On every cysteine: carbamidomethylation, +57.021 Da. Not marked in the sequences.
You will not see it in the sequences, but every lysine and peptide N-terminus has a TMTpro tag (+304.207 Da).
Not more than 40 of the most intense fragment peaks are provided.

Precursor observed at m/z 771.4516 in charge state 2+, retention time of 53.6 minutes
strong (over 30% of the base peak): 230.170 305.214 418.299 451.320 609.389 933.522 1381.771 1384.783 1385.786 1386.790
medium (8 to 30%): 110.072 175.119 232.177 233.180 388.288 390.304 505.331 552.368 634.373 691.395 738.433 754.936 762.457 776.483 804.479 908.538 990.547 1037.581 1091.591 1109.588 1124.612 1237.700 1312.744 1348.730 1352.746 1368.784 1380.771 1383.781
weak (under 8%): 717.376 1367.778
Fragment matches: 451.320 is y1 +K, 552.368 is y2 +T, 609.389 is y3 +G, 738.433 is y4 +E, 908.538 is y6 +GL, 1037.581 is y7 +E, 1124.612 is y8 +S, 418.299 is b1 +L, 505.331 is b2 +S, 634.373 is b3 +E, 691.395 is b4 +G, 804.479 is b5 +L, 933.522 is b6 +E, 990.547 is b7 +G, 1091.591 is b8 +T, 390.304 is a1, 776.483 is a5, 762.457 is parent-H2O²⁺, 305.214 is cleaved tag
Candidate peptides:
1. LSEGLEGTK 90%
Modified residues: only the fixed ones; Formula: C55[13C]14H118N12[15N]4O22; Theoretical neutral mass: 1540.8958 Da; Explained intensity: 56%; Observed mass: 1540.889 Da; Order not shown by the fragments: none

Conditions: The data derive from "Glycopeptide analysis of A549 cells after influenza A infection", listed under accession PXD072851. The proteins had been digested by trypsin. Precursors were fragmented using HCD.